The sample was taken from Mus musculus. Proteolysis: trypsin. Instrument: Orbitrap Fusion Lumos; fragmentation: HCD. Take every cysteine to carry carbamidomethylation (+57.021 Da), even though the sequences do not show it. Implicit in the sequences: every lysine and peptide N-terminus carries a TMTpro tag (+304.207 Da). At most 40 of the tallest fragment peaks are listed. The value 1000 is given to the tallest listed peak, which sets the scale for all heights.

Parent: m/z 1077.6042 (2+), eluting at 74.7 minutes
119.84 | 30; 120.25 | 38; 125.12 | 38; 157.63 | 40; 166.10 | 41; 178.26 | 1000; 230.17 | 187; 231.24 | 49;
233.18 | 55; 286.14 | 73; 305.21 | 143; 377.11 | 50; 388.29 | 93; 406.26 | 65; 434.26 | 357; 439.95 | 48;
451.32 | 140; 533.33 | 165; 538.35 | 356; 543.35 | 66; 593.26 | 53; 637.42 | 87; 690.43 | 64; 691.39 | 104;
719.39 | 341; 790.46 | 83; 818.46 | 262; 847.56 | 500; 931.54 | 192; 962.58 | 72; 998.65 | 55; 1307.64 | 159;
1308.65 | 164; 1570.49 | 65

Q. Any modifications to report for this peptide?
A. No.

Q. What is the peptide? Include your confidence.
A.
1) EVGEVLCTDPLVSK [99%]

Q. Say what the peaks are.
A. internal-VGE 286.14, cleaved tag 305.21, internal-CTD 377.11, a1 406.26, b1 434.26, y1 451.32, b2 533.33, y2 538.35, y3 637.42, a4 691.39, b4 719.39, a5 790.46, b5 818.46, y5 847.56, b6 931.54, y6 962.58, b9 1307.64, b9 iso1 1308.65